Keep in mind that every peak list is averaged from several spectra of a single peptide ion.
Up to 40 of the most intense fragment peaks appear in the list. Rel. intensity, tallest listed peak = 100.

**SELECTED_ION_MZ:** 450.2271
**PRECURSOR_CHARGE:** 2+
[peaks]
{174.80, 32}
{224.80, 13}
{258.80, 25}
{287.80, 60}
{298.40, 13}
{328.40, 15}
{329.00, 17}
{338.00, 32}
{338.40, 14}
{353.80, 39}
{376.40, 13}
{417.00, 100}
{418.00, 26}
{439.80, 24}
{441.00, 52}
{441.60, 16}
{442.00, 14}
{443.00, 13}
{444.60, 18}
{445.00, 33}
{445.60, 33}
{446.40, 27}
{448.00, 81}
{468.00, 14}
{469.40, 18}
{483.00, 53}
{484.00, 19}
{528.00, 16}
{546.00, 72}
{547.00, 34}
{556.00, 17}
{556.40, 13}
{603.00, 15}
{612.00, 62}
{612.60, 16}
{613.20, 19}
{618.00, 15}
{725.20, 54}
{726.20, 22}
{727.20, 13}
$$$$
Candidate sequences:
1) Q(-17.03)LEEELR | probable
Modified residues: cyclisation to pyroglutamate on Q1 | Monoisotopic mass: 898.4396 Da | Protein: Angiomotin-like 2a (amotl2a, A1YB07) | Organism: Danio rerio
Peak identities: 174.80 -> y1, 287.80 -> y2, 417.00 -> y3, 546.00 -> y4, 338.00 -> y5++, 224.80 -> b2, 353.80 -> b3, 483.00 -> b4, 612.00 -> b5, 725.20 -> b6, 528.00 -> y4-H2O, 441.00 -> prec-H2O++, 418.00 -> y3 M+1, 484.00 -> b4 M+1, 547.00 -> y4 M+1, 726.20 -> b6 M+1

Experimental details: The sample is from Danio rerio. How were the ions fragmented? By CID. Low-resolution MS/MS; allow 0.5 m/z on fragment masses.